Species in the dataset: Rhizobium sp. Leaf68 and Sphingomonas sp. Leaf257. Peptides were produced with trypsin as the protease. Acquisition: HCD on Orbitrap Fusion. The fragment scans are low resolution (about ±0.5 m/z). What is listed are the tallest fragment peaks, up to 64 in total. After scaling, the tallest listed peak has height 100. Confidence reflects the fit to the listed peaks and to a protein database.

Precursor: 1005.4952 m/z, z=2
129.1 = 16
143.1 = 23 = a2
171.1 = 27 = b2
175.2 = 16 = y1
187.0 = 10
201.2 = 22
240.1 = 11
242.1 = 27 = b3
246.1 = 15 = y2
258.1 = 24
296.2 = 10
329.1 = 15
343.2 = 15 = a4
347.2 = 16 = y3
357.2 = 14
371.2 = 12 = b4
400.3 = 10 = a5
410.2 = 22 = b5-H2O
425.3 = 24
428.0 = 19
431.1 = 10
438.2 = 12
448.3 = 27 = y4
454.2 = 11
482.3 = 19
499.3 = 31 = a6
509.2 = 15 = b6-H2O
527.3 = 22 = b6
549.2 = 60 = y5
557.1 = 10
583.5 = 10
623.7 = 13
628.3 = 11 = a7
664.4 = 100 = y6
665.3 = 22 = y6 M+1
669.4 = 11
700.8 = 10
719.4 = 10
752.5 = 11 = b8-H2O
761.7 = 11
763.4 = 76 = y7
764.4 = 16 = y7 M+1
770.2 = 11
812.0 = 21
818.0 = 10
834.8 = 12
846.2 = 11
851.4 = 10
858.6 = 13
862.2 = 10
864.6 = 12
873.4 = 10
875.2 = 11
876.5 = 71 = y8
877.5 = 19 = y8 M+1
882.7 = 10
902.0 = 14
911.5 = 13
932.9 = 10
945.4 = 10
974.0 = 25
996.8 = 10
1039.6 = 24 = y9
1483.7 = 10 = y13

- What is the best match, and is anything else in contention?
  GIAEGVENSNYLVDTTTAR
P(correct): 99%